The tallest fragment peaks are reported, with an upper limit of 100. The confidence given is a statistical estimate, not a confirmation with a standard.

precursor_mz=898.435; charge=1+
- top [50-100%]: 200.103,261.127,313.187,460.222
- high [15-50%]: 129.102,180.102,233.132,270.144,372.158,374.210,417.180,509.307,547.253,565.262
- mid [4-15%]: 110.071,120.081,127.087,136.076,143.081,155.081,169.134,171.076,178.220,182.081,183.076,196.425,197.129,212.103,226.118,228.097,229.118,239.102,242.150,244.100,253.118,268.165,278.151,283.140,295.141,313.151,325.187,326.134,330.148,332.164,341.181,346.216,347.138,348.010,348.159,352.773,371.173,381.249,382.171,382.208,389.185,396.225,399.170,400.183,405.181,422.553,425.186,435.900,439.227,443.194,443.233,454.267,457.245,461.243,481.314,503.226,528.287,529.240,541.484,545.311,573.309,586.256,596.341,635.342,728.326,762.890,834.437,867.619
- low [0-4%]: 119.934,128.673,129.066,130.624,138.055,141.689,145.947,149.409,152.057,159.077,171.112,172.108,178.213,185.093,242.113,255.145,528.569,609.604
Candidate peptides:
#1 AQLM[Oxidation]ISGY, near certain
Bonds covered: 6 of 7
From protein: Solute carrier organic anion transporter family member 2B1 (SLCO2B1, O94956)
Residues: 61-68
Neutral mass: 897.428 Da
Order not fixed by the main ion series: A1-Q2
Interpreted peaks: [(182.081, "y1"), (239.102, "y2"), (326.134, "y3"), (586.256, "y5"), (200.103, "b2"), (313.187, "b3"), (460.222, "b4"), (573.309, "b5"), (635.342, "y6-CH4SO"), (396.225, "b4-CH4SO"), (443.194, "b4-NH3"), (509.307, "b5-CH4SO"), (596.341, "b6-CH4SO"), (172.108, "a2"), (545.311, "a5"), (834.437, "p-CH4SO"), (330.148, "internal M[Oxidation]IS-H2O"), (348.159, "internal M[Oxidation]IS"), (374.210, "internal LM[Oxidation]I"), (389.185, "internal QLM[Oxidation]"), (405.181, "internal M[Oxidation]ISG"), (461.243, "internal LM[Oxidation]IS"), (136.076, "Y immonium")]

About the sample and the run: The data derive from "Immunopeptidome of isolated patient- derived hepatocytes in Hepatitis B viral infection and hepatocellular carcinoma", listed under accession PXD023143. The specimen is from Homo sapiens. Experimental condition: extract: HLA-I bound peptides (immunoprecipitation). Peptides analyzed as is, no protease digest. Spectra from Orbitrap Fusion Lumos, fragmentation method HCD.